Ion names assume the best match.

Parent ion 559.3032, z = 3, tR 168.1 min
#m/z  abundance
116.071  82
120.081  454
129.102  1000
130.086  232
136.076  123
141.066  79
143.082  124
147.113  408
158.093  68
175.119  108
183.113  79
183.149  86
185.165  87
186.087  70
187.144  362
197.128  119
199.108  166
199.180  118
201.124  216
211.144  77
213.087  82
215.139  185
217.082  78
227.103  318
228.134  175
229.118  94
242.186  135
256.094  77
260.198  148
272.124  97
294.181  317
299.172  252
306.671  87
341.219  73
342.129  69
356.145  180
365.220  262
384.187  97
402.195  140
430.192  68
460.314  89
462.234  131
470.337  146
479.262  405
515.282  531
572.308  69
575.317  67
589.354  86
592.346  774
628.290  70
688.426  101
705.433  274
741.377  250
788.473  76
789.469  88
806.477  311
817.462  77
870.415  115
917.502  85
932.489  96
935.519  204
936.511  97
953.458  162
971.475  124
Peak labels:
147.11  y1 +K
294.18  y2 +F
365.22  y3 +A
183.11  y3++
479.26  y4 +N
592.35  y5 +L
705.43  y6 +I
806.48  y7 +T
935.52  y8 +E
242.19  b2 +LK
515.28  b5 +GTD
306.67  b6++ +P
741.38  b7 +E
870.42  b8 +E
971.48  b9 +T
129.10  y1-H2O
130.09  y1-NH3
462.23  y4-NH3
575.32  y5-NH3
788.47  y7-H2O
917.50  y8-H2O
572.31  y10-H2O++
953.46  b9-H2O
158.09  NA-CO internal
186.09  NA internal
187.14  TI-CO internal
197.13  TI-H2O internal
199.11  PE-CO internal
213.09  DP internal
215.14  TI internal
217.08  TD internal
227.10  PE internal
228.13  LN internal
299.17  LNA internal
341.22  ILN internal
342.13  DPE internal
356.15  PEE internal
402.20  KGTD internal
120.08  imm F
Ranked matches:
1. LKGTDPEETILNAFK | 99%
Modified residues: none; Elemental formula: C75H122N18O25; Calculated mass: 1674.8829 Da; Error: +2.9 ppm; Cleavages seen: 11 of 14; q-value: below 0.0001; Precursor neutral mass: 1674.888 Da

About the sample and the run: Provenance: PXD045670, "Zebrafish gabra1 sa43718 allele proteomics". Species: Danio rerio. TCA precipitation, PreOmics iST tryptic digestion, C18 nanoLC (180 min gradient), Q Exactive Plus DDA top10 positive mode, label-free spectral counts. Experimental condition: material: whole brain homogenate. The digestion used trypsin.